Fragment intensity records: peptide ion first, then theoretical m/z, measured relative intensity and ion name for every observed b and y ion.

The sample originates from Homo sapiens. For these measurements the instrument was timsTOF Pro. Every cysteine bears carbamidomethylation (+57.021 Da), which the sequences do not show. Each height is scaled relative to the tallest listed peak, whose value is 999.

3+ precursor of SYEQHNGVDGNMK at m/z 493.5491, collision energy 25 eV
peak 251.103 / 525 <b2>
peak 278.153 / 438 <y2>
peak 449.218 / 642 <y4>
peak 486.222 / 999 <y9(2+)>
peak 544.226 / 401 <b10(2+)>
peak 550.251 / 430 <y10(2+)>
peak 564.245 / 387 <y5>
peak 614.772 / 919 <y11(2+)>
peak 645.263 / 554 <b5>
peak 696.304 / 554 <y12(2+)>
peak 720.334 / 408 <y7>
peak 816.327 / 438 <b7>
peak 834.377 / 292 <y8>
peak 971.436 / 343 <y9>

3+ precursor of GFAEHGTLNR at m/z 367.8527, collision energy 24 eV
peak 289.162 / 479 <y2>
peak 349.191 / 999 <y6(2+)>
peak 402.246 / 453 <y3>
peak 449.230 / 655 <y8(2+)>
peak 503.294 / 529 <y4>
peak 560.315 / 974 <y5>
peak 697.374 / 772 <y6>

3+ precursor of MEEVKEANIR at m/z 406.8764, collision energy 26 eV
peak 288.203 / 199 <y2>
peak 365.714 / 276 <y6(2+)>
peak 390.133 / 170 <b3>
peak 402.246 / 221 <y3>
peak 415.248 / 267 <y7(2+)>
peak 473.283 / 313 <y4>
peak 479.769 / 223 <y8(2+)>
peak 544.291 / 165 <y9(2+)>
peak 602.326 / 999 <y5>
peak 617.296 / 170 <b5>
peak 730.421 / 281 <y6>
peak 829.489 / 141 <y7>

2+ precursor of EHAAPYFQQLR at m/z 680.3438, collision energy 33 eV
peak 267.109 / 707 <b2>
peak 338.146 / 435 <b3>
peak 409.183 / 496 <b4>
peak 416.262 / 306 <y3>
peak 506.236 / 61 <b5>
peak 544.320 / 299 <y4>
peak 691.389 / 679 <y5>
peak 854.452 / 598 <y6>
peak 944.426 / 530 <b8>
peak 951.505 / 999 <y7>
peak 1022.542 / 564 <y8>
peak 1072.485 / 61 <b9>
peak 1093.579 / 415 <y9>

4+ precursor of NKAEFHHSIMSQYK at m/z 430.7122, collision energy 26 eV
peak 310.176 / 909 <y2>
peak 314.182 / 867 <b3>
peak 364.180 / 481 <b6(2+)>
peak 432.709 / 999 <b7(2+)>
peak 438.235 / 500 <y3>
peak 443.225 / 409 <b4>
peak 476.225 / 734 <b8(2+)>
peak 525.267 / 632 <y4>
peak 639.308 / 331 <y10(2+)>
peak 656.307 / 927 <y5>
peak 727.352 / 500 <b6>
peak 769.391 / 397 <y6>
peak 951.443 / 223 <b8>

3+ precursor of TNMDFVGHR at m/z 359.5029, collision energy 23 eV
peak 312.178 / 999 <y2>
peak 347.138 / 644 <b3>
peak 369.199 / 258 <y3>
peak 431.205 / 496 <y7(2+)>
peak 462.165 / 625 <b4>
peak 468.268 / 870 <y4>
peak 615.336 / 284 <y5>
peak 730.363 / 64 <y6>

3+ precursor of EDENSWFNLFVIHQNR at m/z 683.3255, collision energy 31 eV
peak 277.643 / 614 <y4(2+)>
peak 374.119 / 590 <b3>
peak 417.220 / 277 <y3>
peak 457.254 / 668 <y7(2+)>
peak 513.796 / 999 <y8(2+)>
peak 554.279 / 963 <y4>
peak 570.817 / 505 <y9(2+)>
peak 575.194 / 536 <b5>
peak 644.352 / 680 <y10(2+)>
peak 667.363 / 349 <y5>
peak 737.391 / 391 <y11(2+)>
peak 761.274 / 481 <b6>
peak 766.432 / 692 <y6>
peak 780.907 / 439 <y12(2+)>
peak 837.929 / 180 <y13(2+)>
peak 913.500 / 277 <y7>
peak 959.963 / 752 <y15(2+)>
peak 1026.584 / 638 <y8>
peak 1135.469 / 457 <b9>
peak 1287.696 / 54 <y10>

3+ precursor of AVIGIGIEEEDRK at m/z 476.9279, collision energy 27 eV
peak 303.214 / 439 <y2>
peak 341.218 / 428 <b4>
peak 418.241 / 132 <y3>
peak 459.730 / 362 <y7(2+)>
peak 488.241 / 379 <y8(2+)>
peak 547.283 / 434 <y4>
peak 573.293 / 478 <y10(2+)>
peak 629.836 / 538 <y11(2+)>
peak 676.326 / 511 <y5>
peak 805.369 / 999 <y6>
peak 918.453 / 148 <y7>
peak 975.474 / 494 <y8>
peak 1145.580 / 263 <y10>

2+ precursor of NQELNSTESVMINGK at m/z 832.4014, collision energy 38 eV
peak 243.109 / 406 <b2>
peak 318.177 / 361 <y3>
peak 372.151 / 491 <b3>
peak 431.261 / 999 <y4>
peak 485.235 / 497 <b4>
peak 562.302 / 898 <y5>
peak 599.278 / 406 <b5>
peak 661.370 / 463 <y6>
peak 686.310 / 277 <b6>
peak 748.402 / 164 <y7>
peak 787.358 / 547 <b7>
peak 877.445 / 231 <y8>
peak 916.401 / 107 <b8>
peak 978.492 / 576 <y9>
peak 1003.433 / 119 <b9>
peak 1065.525 / 350 <y10>
peak 1179.567 / 62 <y11>
peak 1233.542 / 254 <b11>
peak 1292.651 / 243 <y12>
peak 1517.690 / 248 <b14>

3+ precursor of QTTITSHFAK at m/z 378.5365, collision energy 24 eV
peak 218.150 / 949 <y2>
peak 345.682 / 999 <y6(2+)>
peak 365.218 / 739 <y3>
peak 494.248 / 100 <b9(2+)>
peak 502.277 / 619 <y4>
peak 503.272 / 500 <y9(2+)>
peak 589.309 / 859 <y5>
peak 690.357 / 569 <y6>

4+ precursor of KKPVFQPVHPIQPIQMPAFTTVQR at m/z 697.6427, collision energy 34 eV
peak 503.294 / 643 <y4>
peak 604.341 / 999 <y5>
peak 751.410 / 794 <y6>
peak 822.447 / 465 <y7>
peak 869.512 / 150 <b15(2+)>
peak 919.500 / 794 <y8>
peak 935.032 / 780 <b16(2+)>

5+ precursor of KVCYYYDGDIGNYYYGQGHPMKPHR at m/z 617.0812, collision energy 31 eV
peak 383.213 / 486 <y6(2+)>
peak 388.201 / 310 <b3>
peak 409.231 / 999 <y3>
peak 480.253 / 580 <y8(2+)>
peak 525.224 / 437 <b8(2+)>
peak 537.326 / 342 <y4>
peak 551.265 / 288 <b4>
peak 572.793 / 549 <y10(2+)>
peak 654.325 / 819 <y11(2+)>
peak 667.790 / 279 <b11(2+)>
peak 668.366 / 414 <y5>
peak 714.328 / 391 <b5>
peak 735.857 / 738 <y12(2+)>
peak 765.419 / 351 <y6>
peak 817.388 / 490 <y13(2+)>
peak 877.391 / 171 <b6>
peak 902.478 / 166 <y7>
peak 902.920 / 252 <y15(2+)>
peak 959.499 / 261 <y8>
peak 992.418 / 81 <b7>
peak 1087.558 / 180 <y9>
peak 1144.579 / 103 <y10>
peak 1164.467 / 387 <b9>

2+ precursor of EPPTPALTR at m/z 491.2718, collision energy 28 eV
peak 276.167 / 324 <y2>
peak 389.251 / 199 <y3>
peak 460.288 / 264 <y4>
peak 557.341 / 763 <y5>
peak 658.388 / 333 <y6>
peak 755.441 / 999 <y7>

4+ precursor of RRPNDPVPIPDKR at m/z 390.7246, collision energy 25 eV
peak 303.214 / 436 <y2>
peak 313.210 / 260 <b2>
peak 320.170 / 520 <b5(2+)>
peak 368.696 / 601 <b6(2+)>
peak 410.262 / 34 <b3>
peak 418.230 / 999 <b7(2+)>
peak 418.241 / 440 <y3>
peak 466.757 / 379 <b8(2+)>
peak 515.294 / 413 <y4>
peak 524.305 / 475 <b4>
peak 639.332 / 184 <b5>
peak 725.430 / 291 <y6>
peak 835.453 / 207 <b7>